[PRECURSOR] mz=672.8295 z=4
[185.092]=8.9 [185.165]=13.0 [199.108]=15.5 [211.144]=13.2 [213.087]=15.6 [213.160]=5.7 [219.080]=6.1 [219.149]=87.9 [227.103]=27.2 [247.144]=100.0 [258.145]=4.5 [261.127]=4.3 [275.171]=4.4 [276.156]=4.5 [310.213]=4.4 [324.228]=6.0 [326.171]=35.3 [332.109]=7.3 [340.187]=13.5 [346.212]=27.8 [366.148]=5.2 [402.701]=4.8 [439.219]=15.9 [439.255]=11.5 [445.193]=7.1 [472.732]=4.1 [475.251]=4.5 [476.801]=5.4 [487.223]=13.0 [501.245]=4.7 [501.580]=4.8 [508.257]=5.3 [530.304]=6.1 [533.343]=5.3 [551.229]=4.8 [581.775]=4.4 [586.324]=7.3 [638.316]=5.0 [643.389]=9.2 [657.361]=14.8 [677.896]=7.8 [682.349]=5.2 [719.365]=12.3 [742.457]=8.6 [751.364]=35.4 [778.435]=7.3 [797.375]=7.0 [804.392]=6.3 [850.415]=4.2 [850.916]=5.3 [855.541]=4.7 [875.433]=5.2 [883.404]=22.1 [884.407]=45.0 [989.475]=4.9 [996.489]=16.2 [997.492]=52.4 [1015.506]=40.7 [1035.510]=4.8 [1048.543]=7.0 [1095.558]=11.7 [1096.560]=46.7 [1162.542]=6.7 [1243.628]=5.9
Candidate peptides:
  DPIIFAM(+15.99)ANPTPEIM(+15.99)PDEAKEAGAK (prob. 99%)
Modified residues: oxidation on M7 and oxidation on M15; Chemical formula: C117H186N28O40S2; Share of listed intensity explained: 40%; Species: Acetivibrio thermocellus
Assigned peaks: y3 +GAK = 275.171 | y4 +A = 346.212 | y5 +E = 475.251 | y10 = 1015.506 | y10²⁺ = 508.257 | y11 +M(+15.99) = 1162.542 | y11²⁺ = 581.775 | y12²⁺ +I = 638.316 | y14²⁺ +PE = 751.364 | y14³⁺ = 501.245 | y16²⁺ +PT = 850.415 | b2 +DP = 213.087 | b3 +I = 326.171 | b4 +I = 439.255 | b5 +F = 586.324 | b6 +A = 657.361 | b7 +M(+15.99) = 804.392 | b8 +A = 875.433 | b9 +N = 989.475 | y3-NH3 = 258.145 | y10-H2O = 997.492 | y14-CH4SO²⁺ = 719.365 | a2 = 185.092 | int. PII = 324.228 | int. PEI = 340.187 | int. FAM(+15.99) = 366.148 | int. PEIM(+15.99) = 487.223 | y14³⁺ isotope = 501.580 | y16²⁺ isotope = 850.916

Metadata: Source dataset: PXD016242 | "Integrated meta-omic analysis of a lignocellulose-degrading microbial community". Conditions of this sample: organism: SEM1b microbial consortium (Ruminiclostridium thermocellum, Coprothermobacter proteolyticus, Methanothermobacter thermautotrophicus and others); material: cells from culture; medium: spruce cellulose medium; time: 23 h. The sample was digested using trypsin. Precursors were fragmented using HCD; instrument: Q Exactive.